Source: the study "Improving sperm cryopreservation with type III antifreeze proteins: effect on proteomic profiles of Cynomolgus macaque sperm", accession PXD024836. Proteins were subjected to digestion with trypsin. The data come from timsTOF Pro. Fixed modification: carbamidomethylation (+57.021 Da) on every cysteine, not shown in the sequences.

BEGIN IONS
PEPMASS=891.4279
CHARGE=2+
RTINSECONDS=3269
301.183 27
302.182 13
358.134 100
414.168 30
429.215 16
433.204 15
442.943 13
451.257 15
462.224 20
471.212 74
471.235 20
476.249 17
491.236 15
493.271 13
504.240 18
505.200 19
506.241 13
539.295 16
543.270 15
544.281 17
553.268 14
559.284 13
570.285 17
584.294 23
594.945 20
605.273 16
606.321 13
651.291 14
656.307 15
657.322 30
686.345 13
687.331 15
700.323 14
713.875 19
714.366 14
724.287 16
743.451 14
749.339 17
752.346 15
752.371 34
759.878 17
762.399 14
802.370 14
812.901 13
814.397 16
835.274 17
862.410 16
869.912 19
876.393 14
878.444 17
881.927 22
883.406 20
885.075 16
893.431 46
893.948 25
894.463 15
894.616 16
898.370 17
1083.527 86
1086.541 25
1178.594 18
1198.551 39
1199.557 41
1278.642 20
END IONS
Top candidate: (carb)-NAELIDPSFQWHGPK
Estimated confidence: high
PTMs: carbamylation on the N-terminus | Elemental formula: C81H116N22O24 | Precursor error: -6.8 ppm | Explained intensity: 33% | Cleavages seen: 8 of 14 | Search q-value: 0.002 | Neutral mass: 1780.841 Da
Ions assigned: 301.18 y3 | 358.13 b3 | 471.21 b4 | 584.29 b5 | 752.37 y6 | 812.90 y14^2+ | 883.41 b8 | 1083.53 y9 | 1198.55 y10 | 1199.56 y10 isotope